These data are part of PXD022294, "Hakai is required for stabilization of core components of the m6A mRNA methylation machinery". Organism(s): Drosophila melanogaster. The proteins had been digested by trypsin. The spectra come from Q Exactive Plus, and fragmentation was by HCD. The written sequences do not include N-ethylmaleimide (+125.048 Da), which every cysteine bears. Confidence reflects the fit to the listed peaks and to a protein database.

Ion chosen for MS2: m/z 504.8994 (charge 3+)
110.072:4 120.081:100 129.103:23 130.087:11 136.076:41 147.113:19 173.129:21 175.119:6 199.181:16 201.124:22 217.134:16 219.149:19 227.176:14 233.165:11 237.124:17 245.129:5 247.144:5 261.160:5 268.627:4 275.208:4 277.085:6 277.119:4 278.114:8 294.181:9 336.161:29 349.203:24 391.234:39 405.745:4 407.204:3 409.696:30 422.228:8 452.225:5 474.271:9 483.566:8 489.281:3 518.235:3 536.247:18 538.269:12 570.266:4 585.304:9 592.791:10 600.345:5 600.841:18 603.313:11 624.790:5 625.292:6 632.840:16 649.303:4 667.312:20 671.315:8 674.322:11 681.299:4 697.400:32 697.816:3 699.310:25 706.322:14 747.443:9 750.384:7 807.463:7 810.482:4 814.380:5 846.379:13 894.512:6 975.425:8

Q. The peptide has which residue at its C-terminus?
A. Lysine (K)

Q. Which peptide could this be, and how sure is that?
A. TYRDYFEM(+15.99)PFK, 99%

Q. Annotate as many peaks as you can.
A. 120.081 -> immonium F; 129.103 -> y1-18; 130.087 -> y1-17; 136.076 -> immonium Y; 147.113 -> y1; 217.134 -> int PF-28; 237.124 -> a2; 245.129 -> int PF; 268.627 -> b4^2; 277.085 -> int EM(+15.99); 277.119 -> int FE; 294.181 -> y2; 391.234 -> y3; 474.271 -> y4-64; 483.566 -> parent-64^3; 518.235 -> b4-18; 536.247 -> b4; 538.269 -> y4; 592.791 -> y9-64^2; 603.313 -> y5-64; 624.790 -> y9^2; 625.292 -> y9^2 13C; 649.303 -> y5-18; 667.312 -> y5; 671.315 -> a5; 674.322 -> y10-64^2; 681.299 -> b5-18; 699.310 -> b5; 706.322 -> y10^2; 750.384 -> y6-64; 814.380 -> y6; 846.379 -> b6; 975.425 -> b7

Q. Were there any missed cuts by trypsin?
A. After R3; 1 in total.